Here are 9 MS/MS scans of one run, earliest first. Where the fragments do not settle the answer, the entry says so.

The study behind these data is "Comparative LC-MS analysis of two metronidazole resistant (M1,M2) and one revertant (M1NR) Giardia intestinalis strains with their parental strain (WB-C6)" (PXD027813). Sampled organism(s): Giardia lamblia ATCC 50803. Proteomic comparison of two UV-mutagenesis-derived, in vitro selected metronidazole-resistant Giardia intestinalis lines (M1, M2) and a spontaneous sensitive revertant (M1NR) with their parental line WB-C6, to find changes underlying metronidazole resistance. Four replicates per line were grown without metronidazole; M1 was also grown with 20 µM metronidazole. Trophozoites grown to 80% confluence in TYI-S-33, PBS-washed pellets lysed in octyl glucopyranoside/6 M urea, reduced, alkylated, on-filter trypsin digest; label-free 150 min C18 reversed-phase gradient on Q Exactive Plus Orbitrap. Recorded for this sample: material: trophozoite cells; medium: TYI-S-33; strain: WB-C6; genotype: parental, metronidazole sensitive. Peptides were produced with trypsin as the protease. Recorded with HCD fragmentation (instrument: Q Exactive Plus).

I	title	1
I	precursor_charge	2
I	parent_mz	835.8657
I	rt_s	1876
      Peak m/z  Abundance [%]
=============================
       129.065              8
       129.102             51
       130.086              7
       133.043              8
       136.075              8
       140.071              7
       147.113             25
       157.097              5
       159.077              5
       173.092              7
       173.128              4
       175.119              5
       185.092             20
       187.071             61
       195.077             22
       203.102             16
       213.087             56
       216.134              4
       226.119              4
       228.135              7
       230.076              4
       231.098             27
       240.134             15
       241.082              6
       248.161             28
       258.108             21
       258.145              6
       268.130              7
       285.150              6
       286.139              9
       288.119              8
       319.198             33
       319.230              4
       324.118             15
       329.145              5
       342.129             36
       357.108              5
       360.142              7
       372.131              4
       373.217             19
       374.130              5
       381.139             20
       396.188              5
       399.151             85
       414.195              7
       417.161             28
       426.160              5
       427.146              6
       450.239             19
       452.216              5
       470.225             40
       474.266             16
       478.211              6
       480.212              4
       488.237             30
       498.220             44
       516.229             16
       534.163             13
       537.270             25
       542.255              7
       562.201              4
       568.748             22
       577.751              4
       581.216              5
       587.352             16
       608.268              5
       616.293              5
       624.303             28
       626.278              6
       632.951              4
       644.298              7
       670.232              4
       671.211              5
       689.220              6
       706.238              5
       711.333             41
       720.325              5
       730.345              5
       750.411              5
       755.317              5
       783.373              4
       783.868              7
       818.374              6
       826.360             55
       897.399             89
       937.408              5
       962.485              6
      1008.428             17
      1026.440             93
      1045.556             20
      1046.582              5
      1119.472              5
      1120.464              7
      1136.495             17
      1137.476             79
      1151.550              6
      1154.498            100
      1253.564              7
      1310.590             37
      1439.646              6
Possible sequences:
* ETEGVQEADSSSMATK at M+1 - high
Modifications: none
Molecular formula: C65H108N18O31S
Intensity explained: 73%
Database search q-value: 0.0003
Organism: Giardia intestinalis
Observed mass: 1669.717 Da (M+1 peak)
Annotated peaks: y1 (147.113), y2 (248.161), y3 (319.198), y4 (450.239), y5 (537.270), y6 (624.303), y7 (711.333), y8 (826.360), y9 (897.399), y10 (1026.440), y11 (1154.498), y11(2+) (577.751), y12 (1253.564), y13 (1310.590), y14 (1439.646), y14(2+) (720.325), b2 (231.098), b3 (360.142), b4 (417.161), b5 (516.229), y1-H2O (129.102), y1-NH3 (130.086), y10-H2O (1008.428), y11-H2O (1136.495), y11-NH3 (1137.476), y11-H2O(2+) (568.748), b2-H2O (213.087), b3-H2O (342.129), b4-H2O (399.151), b5-H2O (498.220), b6-H2O (626.278), b7-H2O (755.317), a2 (203.102), a5 (488.237), internal GV (157.097), internal EG-CO (159.077), internal AT (173.092), internal EG (187.071), internal VQ (228.135), internal QE (258.108), internal EGV-H2O (268.130), internal EGV (286.139), internal TEG (288.119), internal QEA (329.145)

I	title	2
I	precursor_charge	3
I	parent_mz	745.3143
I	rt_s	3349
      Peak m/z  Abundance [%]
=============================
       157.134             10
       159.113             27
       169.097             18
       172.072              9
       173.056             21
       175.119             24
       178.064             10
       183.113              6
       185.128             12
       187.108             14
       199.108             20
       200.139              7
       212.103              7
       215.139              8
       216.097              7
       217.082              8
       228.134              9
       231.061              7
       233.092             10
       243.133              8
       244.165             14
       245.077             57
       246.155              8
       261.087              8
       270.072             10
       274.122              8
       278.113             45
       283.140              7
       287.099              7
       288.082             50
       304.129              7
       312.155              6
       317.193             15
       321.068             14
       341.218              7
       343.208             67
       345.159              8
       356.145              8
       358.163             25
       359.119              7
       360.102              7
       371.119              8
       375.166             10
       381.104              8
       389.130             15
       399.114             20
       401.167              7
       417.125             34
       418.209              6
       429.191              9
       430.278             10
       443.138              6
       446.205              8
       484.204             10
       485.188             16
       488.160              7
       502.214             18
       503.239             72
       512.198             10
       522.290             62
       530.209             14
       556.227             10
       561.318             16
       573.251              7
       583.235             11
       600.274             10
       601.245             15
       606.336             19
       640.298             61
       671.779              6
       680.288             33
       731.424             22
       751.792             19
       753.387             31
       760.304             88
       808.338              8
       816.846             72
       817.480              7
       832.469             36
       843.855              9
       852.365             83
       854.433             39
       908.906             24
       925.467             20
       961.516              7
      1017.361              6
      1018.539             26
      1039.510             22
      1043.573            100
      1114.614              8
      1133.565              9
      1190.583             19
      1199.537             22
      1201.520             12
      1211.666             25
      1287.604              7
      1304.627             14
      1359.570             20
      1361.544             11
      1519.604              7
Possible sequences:
* GDDELALC[Carbamidomethyl]C[Carbamidomethyl]C[Carbamidomethyl]NATLHC[Carbamidomethyl]PAR at M+1 - high
Modifications: carbamidomethylation on C8, carbamidomethylation on C9, carbamidomethylation on C10 and carbamidomethylation on C16
Molecular formula: C87H141N29O32S4
Intensity explained: 60%
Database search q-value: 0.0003
Observed mass: 2232.921 Da (M+1 peak)
Annotated peaks: y1 (175.119), y2 (246.155), y3 (343.208), y4 (503.239), y5 (640.298), y6 (753.387), y7 (854.433), y8 (925.467), y9 (1039.510), y10 (1199.537), y10(2+) (600.274), y11 (1359.570), y11(2+) (680.288), y12 (1519.604), y12(2+) (760.304), y13(2+) (816.846), y14(2+) (852.365), y15(2+) (908.906), b2 (173.056), b3 (288.082), b4 (417.125), b5 (530.209), b6 (601.245), y11-NH3(2+) (671.779), y12-NH3(2+) (751.792), y13-NH3(2+) (808.338), y14-NH3(2+) (843.855), b3-H2O (270.072), b4-H2O (399.114), b5-H2O (512.198), b6-H2O (583.235), a4 (389.130), a5 (502.214), a6 (573.251), internal LA-CO (157.134), internal PA (169.097), internal LA (185.128), internal TL (215.139), internal DE-CO (217.082), internal DD (231.061), internal EL (243.133), internal DE (245.077), internal LC[Carbamidomethyl] (274.122), internal C[Carbamidomethyl]C[Carbamidomethyl] (321.068), internal ALC[Carbamidomethyl] (345.159), internal DEL (358.163), internal DDE (360.102)

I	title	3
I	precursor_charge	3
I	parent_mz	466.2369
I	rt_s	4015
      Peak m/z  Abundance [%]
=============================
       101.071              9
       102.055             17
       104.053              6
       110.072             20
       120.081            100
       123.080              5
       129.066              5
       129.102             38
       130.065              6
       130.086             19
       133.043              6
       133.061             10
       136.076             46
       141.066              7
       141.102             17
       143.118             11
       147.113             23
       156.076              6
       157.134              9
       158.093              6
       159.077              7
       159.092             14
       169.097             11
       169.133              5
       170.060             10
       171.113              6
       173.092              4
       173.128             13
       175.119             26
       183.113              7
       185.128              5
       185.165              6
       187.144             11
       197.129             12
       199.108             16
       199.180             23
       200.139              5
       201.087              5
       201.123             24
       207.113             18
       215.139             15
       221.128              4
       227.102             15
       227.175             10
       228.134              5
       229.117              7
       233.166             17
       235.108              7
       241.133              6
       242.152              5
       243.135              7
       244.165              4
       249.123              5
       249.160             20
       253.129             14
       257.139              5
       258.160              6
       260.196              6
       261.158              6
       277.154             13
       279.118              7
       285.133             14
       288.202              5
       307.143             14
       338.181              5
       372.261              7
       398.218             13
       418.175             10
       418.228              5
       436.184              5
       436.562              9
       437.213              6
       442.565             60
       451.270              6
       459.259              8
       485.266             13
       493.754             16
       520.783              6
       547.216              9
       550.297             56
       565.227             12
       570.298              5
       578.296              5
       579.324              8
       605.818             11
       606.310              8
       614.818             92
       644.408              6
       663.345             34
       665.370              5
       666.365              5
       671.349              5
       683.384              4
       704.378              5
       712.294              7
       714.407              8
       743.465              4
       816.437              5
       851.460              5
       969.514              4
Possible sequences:
* FHLLATFEEC[Carbamidomethyl]K at M+2 - fairly high
Modifications: carbamidomethylation on C10
Molecular formula: C64H95N15O18S
Intensity explained: 25%
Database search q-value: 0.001
Organism: Giardia intestinalis
Observed mass: 1395.689 Da (M+2 peak)
Annotated peaks: y1 (147.113), y2 (307.143), y3 (436.184), y4 (565.227), y5 (712.294), b2 (285.133), b3 (398.218), b6 (683.384), y1-H2O (129.102), y1-NH3 (130.086), y3-H2O (418.175), y4-H2O (547.216), b6-H2O (665.370), a2 (257.139), immonium E (102.055), immonium H (110.072), immonium F (120.081), immonium C(cam) (133.043)

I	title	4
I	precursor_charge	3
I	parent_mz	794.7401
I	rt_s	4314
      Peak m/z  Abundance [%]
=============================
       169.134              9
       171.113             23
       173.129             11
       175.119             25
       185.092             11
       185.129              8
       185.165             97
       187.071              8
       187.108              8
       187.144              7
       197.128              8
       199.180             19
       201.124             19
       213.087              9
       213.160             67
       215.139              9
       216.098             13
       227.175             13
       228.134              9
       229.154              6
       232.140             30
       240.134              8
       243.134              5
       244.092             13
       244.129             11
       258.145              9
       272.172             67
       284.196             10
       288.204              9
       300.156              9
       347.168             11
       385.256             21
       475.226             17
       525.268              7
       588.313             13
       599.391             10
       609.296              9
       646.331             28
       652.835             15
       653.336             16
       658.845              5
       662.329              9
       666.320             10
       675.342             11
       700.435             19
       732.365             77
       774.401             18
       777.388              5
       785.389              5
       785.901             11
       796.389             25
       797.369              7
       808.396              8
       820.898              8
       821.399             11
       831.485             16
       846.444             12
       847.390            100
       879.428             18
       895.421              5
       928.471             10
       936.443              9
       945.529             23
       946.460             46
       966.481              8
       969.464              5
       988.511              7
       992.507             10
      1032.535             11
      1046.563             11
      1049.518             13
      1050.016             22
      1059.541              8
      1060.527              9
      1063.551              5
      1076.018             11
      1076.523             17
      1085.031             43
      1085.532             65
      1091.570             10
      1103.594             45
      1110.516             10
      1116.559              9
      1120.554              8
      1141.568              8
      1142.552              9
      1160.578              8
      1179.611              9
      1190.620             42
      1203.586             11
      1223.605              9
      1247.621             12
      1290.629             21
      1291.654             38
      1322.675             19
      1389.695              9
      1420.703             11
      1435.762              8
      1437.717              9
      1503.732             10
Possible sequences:
* VLAGGETLHNVSSGLVDGSLQDGR at M+1 - high
Modifications: none
Molecular formula: C99H165N31O37
Intensity explained: 58%
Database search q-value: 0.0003
Organism: Giardia intestinalis
Observed mass: 2381.198 Da (M+1 peak)
Annotated peaks: y1 (175.119), y2 (232.140), y3 (347.168), y4 (475.226), y5 (588.313), y6 (675.342), y7 (732.365), y8 (847.390), y9 (946.460), y10 (1059.541), y11 (1116.559), y12 (1203.586), y13 (1290.629), y14 (1389.695), y15 (1503.732), y16(2+) (820.898), y21(2+) (1049.518), y22(2+) (1085.031), y23(2+) (1141.568), b2 (213.160), b3 (284.196), b10 (992.507), b11 (1091.570), b14 (1322.675), b15 (1435.762), y22-H2O(2+) (1076.018), y22-NH3(2+) (1076.523), b14-H2O(2+) (652.835), a2 (185.165), internal GL (171.113), internal SL-CO (173.129), internal LA (185.129), internal GE (187.071), internal VS (187.108), internal TL-CO (187.144), internal TL-H2O (197.128), internal SL (201.124), internal TL (215.139), internal QD-CO (216.098), internal SGL-H2O (240.134), internal QD (244.092), internal SGL (258.145), b14-H2O(2+) 13C (653.336), y16(2+) 13C (821.399), y21(2+) 13C (1050.016), y22(2+) 13C (1085.532)

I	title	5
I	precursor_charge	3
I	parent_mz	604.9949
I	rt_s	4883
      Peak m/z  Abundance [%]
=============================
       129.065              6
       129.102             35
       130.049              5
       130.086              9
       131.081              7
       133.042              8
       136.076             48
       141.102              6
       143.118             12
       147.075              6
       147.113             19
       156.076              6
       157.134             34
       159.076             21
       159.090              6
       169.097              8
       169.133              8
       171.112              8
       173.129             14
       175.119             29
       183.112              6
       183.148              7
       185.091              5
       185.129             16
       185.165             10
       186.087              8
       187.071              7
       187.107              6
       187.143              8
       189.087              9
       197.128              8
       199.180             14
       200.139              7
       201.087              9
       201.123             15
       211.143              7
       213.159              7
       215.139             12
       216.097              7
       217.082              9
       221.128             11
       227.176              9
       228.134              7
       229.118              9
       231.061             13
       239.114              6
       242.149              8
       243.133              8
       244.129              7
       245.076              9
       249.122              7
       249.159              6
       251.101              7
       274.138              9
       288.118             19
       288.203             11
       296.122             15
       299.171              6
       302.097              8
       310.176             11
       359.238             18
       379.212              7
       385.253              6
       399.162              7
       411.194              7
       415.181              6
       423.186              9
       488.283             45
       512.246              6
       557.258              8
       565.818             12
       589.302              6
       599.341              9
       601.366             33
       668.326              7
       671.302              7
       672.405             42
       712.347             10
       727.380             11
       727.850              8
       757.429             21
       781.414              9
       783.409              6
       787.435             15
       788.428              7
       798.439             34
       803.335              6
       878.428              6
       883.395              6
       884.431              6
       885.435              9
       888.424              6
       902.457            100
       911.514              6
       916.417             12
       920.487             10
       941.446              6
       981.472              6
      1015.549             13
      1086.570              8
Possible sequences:
* LKDELQALN[Deamidated]DALEALR - high
Modifications: deamidation on N9
Molecular formula: C78H133N21O28
Intensity explained: 32%
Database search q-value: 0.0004
Observed mass: 1811.963 Da
Annotated peaks: y1 (175.119), y2 (288.203), y3 (359.238), y4 (488.283), y5 (601.366), y6 (672.405), y7 (787.435), y8 (902.457), y9 (1015.549), y10 (1086.570), b5 (599.341), b7 (798.439), b8 (911.514), y8-NH3 (885.435), b7-NH3 (781.414), internal N[Deamidated]DA (302.097), internal ALN[Deamidated]D (415.181)

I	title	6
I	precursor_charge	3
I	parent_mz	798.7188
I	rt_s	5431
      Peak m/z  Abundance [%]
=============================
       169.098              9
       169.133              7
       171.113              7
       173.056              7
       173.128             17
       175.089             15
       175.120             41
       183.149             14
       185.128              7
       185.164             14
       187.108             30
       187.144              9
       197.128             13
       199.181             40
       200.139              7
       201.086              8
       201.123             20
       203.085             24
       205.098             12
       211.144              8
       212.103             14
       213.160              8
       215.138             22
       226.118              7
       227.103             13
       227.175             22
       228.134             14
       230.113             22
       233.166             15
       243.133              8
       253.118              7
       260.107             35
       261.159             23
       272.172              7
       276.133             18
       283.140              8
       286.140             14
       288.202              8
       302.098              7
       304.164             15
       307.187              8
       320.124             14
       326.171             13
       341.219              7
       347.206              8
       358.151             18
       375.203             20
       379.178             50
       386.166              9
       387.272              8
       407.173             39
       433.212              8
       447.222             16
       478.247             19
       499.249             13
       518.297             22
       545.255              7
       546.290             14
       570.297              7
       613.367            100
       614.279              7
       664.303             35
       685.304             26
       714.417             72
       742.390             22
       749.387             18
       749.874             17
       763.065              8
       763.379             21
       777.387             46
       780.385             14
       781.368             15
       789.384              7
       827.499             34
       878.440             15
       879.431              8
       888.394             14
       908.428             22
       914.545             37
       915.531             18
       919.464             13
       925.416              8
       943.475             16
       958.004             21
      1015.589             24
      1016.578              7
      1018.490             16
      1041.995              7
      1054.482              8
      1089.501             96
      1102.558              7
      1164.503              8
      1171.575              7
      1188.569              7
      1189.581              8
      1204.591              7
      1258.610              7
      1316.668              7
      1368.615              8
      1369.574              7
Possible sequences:
* NGWNGSGTGVFGDETSLTPEVIR at M+1 - fairly high
Modifications: none
Molecular formula: C103H157N29O37
Intensity explained: 22%
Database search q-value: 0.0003
Organism: Giardia intestinalis
Observed mass: 2393.135 Da (M+1 peak)
Annotated peaks: y1 (175.120), y2 (288.202), y3 (387.272), y5 (613.367), y5(2+) (307.187), y6 (714.417), y7 (827.499), y9 (1015.589), y12 (1316.668), y20(2+) (1018.490), b3 (358.151), internal GDE (302.098), internal GVF (304.164), internal FGD (320.124), internal PEV (326.171)

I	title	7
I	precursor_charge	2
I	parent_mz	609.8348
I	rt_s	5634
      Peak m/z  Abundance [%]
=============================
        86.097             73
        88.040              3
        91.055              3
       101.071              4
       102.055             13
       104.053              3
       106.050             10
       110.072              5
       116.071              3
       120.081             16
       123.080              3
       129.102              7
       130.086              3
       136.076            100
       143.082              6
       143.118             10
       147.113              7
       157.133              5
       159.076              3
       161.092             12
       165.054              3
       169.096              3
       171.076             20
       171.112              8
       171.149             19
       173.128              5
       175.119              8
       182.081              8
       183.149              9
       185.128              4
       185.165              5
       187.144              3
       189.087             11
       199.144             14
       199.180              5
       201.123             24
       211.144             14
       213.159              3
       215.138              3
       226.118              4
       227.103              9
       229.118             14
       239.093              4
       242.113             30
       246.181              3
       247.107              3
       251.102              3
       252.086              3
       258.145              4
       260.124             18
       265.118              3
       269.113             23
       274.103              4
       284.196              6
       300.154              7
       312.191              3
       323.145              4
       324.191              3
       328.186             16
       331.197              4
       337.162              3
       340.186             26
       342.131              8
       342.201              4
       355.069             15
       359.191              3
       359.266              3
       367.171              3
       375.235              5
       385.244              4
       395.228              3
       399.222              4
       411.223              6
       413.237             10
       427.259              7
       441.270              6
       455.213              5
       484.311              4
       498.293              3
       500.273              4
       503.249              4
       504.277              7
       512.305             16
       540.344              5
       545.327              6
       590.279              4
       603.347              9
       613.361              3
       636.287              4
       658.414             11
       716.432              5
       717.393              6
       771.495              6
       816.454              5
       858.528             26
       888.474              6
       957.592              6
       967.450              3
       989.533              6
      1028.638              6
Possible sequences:
* VVEVLAPLEYS - medium
Observed mass: 1217.655 Da
Annotated peaks: y1 (106.050), y2 (269.113), b2 (199.144), b3 (328.186), b4 (427.259), b5 (540.344), y1-H2O (88.040), y2-H2O (251.102), y5-H2O (590.279), a2 (171.149), internal VLA (284.196), internal EVL-H2O (324.191), internal PLE (340.186), internal EVL (342.201), internal APLE (411.223), internal EVLA (413.237), internal VEVL (441.270), internal PLEY (503.249), immonium L/I (86.097), immonium E (102.055), immonium Y (136.076)

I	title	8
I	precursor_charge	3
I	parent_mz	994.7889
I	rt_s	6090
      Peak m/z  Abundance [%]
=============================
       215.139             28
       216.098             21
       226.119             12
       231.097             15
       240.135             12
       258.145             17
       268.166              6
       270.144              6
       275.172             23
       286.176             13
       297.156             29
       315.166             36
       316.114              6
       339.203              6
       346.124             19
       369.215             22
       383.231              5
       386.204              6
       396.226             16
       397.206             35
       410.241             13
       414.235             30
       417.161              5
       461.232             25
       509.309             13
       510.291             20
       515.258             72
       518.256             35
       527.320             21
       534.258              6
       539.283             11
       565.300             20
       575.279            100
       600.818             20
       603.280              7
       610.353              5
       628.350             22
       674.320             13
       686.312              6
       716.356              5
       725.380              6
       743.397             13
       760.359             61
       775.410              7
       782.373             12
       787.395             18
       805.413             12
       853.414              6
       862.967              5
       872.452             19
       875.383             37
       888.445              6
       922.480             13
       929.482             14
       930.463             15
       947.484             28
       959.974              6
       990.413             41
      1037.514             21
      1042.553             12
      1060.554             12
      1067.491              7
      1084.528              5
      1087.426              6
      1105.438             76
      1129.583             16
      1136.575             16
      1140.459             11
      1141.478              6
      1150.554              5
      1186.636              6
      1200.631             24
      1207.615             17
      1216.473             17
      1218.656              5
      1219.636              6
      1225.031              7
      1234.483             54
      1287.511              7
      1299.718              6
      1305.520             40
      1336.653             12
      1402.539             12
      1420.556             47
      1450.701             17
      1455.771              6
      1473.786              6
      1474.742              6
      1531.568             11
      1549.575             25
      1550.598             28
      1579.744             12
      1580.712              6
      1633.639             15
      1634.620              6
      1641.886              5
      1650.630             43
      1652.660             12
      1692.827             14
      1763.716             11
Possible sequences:
* QSVVITDFGLSALTEDAEDDDGQGGGEQK at M+1 - high
Modifications: none
Molecular formula: C123H193N33O53
Intensity explained: 66%
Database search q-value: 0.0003
Organism: Giardia intestinalis
Observed mass: 2981.345 Da (M+1 peak)
Annotated peaks: y2 (275.172), y4 (461.232), y5 (518.256), y6 (575.279), y8 (760.359), y9 (875.383), y10 (990.413), y11 (1105.438), y12 (1234.483), y13 (1305.520), y14 (1420.556), y15 (1549.575), y16 (1650.630), y17 (1763.716), b2 (216.098), b3 (315.166), b4 (414.235), b5 (527.320), b7 (743.397), b9 (947.484), y2-NH3 (258.145), y3-H2O (386.204), y7-NH3 (686.312), y11-H2O (1087.426), y12-H2O (1216.473), y13-H2O (1287.511), y14-H2O (1402.539), y15-H2O (1531.568), b3-H2O (297.156), b4-H2O (396.226), b4-NH3 (397.206), b5-H2O (509.309), b5-NH3 (510.291), b6-H2O (610.353), b7-H2O (725.380), b8-H2O (872.452), b9-H2O (929.482), b9-NH3 (930.463), b10-H2O (1042.553), b11-H2O (1129.583), b12-H2O (1200.631), internal IT (215.139), internal TE (231.097), internal SVV-H2O (268.166), internal SVV (286.176), internal EDA (316.114), internal TED (346.124), internal TEDA (417.161)

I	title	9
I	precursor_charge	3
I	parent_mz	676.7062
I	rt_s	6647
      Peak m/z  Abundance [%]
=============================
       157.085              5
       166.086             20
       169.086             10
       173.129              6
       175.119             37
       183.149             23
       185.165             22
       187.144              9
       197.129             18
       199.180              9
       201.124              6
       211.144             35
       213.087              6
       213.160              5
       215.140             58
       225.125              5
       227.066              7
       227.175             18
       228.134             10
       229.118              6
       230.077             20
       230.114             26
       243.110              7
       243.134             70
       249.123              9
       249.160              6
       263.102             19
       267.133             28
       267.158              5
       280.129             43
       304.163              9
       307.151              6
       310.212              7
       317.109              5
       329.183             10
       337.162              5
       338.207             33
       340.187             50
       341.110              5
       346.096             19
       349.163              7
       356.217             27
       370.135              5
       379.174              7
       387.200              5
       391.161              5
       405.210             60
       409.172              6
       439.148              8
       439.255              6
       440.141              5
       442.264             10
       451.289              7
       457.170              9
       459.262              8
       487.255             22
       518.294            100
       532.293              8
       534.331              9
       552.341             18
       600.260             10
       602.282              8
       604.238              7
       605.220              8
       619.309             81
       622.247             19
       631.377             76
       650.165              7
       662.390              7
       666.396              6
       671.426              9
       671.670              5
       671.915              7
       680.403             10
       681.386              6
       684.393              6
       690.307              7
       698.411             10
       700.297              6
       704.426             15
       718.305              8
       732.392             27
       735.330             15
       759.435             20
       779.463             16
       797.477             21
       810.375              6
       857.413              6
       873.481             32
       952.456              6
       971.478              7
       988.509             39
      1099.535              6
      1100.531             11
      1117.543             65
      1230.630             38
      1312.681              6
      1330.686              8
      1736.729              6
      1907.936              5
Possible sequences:
* ELLLTQVIEDNQLLTER at M+1 - high
Modifications: none
Molecular formula: C88H151N23O31
Intensity explained: 55%
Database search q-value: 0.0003
Organism: Giardia intestinalis
Observed mass: 2027.097 Da (M+1 peak)
Annotated peaks: y1 (175.119), y2 (304.163), y3 (405.210), y4 (518.294), y5 (631.377), y6 (759.435), y7 (873.481), y8 (988.509), y9 (1117.543), y10 (1230.630), b2 (243.134), b3 (356.217), b6 (698.411), b7 (797.477), y3-H2O (387.200), y8-NH3 (971.478), y9-H2O (1099.535), y9-NH3 (1100.531), y11-NH3 (1312.681), b2-H2O (225.125), b3-H2O (338.207), b4-H2O (451.289), b5-H2O (552.341), b6-H2O (680.403), b6-NH3 (681.386), b7-H2O (779.463), a2 (215.140), internal VI-CO (185.165), internal LL-CO (199.180), internal VI (213.160), internal LL (227.175), internal QV (228.134), internal DN (230.077), internal TQ (230.114), internal NQ (243.110), internal TQV (329.183), internal LTQV (442.264)